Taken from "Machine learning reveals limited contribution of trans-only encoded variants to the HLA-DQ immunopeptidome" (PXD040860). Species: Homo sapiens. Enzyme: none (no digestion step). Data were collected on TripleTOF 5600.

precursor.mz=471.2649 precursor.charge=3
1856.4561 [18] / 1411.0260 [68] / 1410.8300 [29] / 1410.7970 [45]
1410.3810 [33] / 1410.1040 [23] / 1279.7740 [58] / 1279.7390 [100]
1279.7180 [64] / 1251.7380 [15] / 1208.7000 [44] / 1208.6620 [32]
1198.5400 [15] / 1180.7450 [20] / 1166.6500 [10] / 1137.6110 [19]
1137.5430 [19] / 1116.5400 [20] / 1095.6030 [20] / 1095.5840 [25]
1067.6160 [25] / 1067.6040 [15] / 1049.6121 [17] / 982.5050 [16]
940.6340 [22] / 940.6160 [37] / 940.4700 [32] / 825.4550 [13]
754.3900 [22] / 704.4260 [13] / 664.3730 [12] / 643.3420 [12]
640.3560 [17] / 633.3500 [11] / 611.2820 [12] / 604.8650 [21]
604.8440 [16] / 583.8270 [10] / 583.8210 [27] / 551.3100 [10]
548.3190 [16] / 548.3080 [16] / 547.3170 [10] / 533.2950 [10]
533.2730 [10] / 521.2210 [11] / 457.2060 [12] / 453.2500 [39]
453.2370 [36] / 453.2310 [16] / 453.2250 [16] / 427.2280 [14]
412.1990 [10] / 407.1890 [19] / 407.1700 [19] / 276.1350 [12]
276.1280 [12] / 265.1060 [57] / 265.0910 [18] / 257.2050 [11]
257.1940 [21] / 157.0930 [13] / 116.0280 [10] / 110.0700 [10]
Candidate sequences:
* GVFQHGKVEIIAN, 99%
Precursor mass error: +7.7 ppm | Explained intensity: 19% | Cleavages seen: 7 of 12 | Residues the ladder does not order: G1-V2, F3-K7
Labelled peaks: 157.0930 -> b2, 754.3900 -> b7, 427.2280 -> b8++, 982.5050 -> b9, 1095.6030 -> b10, 548.3080 -> b10++, 1208.6620 -> b11, 604.8440 -> b11++, 1279.7180 -> b12, 640.3560 -> b12++, 825.4550 -> y8-H2O, 276.1350 -> b5-H2O++, 1067.6040 -> a10, 110.0700 -> imm. H